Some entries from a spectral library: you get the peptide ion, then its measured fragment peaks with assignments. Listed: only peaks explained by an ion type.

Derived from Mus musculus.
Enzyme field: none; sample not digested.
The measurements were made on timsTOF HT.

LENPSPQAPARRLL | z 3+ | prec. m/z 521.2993
215.14	8	a2
243.13	13	b2
357.18	6	b3
398.76	5	y7^2
402.57	5	y11^3
440.59	3	y12^3
511.32	11	y9^2
554.83	8	y10^2
603.36	100	y11^2
651.86	3	y12-NH3^2
660.38	71	y12^2
715.89	6	b13^2
724.90	20	y13^2
Estimated confidence: near certain

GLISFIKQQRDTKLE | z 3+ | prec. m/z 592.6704
284.20	7	b3
371.23	9	b4
490.29	5	y4
498.28	31	y12^3
500.29	6	b5-H2O
535.97	62	y13^3
573.32	15	y9^2
573.82	20	y9^2 isotope
586.67	7	prec-H2O^3
587.01	10	prec-H2O^3 isotope
629.86	20	y10^2
630.36	22	y10^2 isotope
643.86	10	b11^2
703.39	34	y11^2
737.91	5	y12-H2O^2
746.91	100	y12^2
758.44	12	b13^2
758.93	13	b13^2 isotope
803.45	54	y13^2
814.98	10	b14^2
Estimated confidence: near certain

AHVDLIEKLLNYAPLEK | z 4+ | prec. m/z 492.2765
209.10	15	b2
280.17	9	a3
308.17	24	b3
423.20	16	b4
453.76	10	b8^2
486.29	100	y4
536.28	13	b5
623.87	9	b11^2
649.37	13	b6
705.39	10	b12^2
Estimated confidence: very likely